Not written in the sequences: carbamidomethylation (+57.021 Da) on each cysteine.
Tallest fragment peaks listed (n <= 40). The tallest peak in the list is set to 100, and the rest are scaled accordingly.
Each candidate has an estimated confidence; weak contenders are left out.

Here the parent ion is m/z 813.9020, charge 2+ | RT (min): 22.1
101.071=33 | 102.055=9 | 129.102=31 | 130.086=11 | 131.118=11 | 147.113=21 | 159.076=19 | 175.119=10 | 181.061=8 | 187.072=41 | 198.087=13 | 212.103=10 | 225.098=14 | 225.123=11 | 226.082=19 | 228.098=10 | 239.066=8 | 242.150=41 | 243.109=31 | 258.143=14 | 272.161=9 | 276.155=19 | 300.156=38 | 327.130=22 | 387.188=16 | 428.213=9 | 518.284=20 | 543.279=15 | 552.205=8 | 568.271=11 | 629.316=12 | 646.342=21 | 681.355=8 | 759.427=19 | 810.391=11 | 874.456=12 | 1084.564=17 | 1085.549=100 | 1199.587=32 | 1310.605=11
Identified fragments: {"y9": 1085.549, "b2": 187.072, "internal-IQ": 242.150, "b3": 300.156, "imm. Q": 101.071, "y10": 1199.587, "internal-QN": 243.109, "y1-H2O": 129.102, "internal-PND": 327.130, "y5": 646.342, "y1": 147.113, "y4": 518.284, "a2": 159.076, "y6": 759.427, "y2": 276.155, "y3-H2O": 387.188, "y9^2+": 543.279, "y2-H2O": 258.143, "y7": 874.456, "y5-NH3": 629.316, "y1-NH3": 130.086, "internal-PNDIQ": 568.271, "internal-NP": 212.103, "imm. E": 102.055, "a3": 272.161, "b4": 428.213, "internal-PNDIQL": 681.355}
Ranked matches:
* DAIQNPNDIQLQ[+0.9840]EK [0.99]
Modifications: deamidation on Q12
Elemental formula: C68H111N19O27
Precursor mass error: -0.1 ppm
Intensity explained: 81%
Protein match: CYFIP-related Rac1 interactor A (CYRIA, Q9H0Q0)
Residues: 64-77
Organism: Homo sapiens
Neutral mass: 1625.789 Da
Order taken from the database: D1-A2, P6-N7, L11-Q12

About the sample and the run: Origin (species): Homo sapiens. Experimental condition: run type: fraction series; material: post-mortem brain tissue; clinical group: dementia; fraction: ERLIC fraction 13. Digested with trypsin. The fragmentation method was HCD.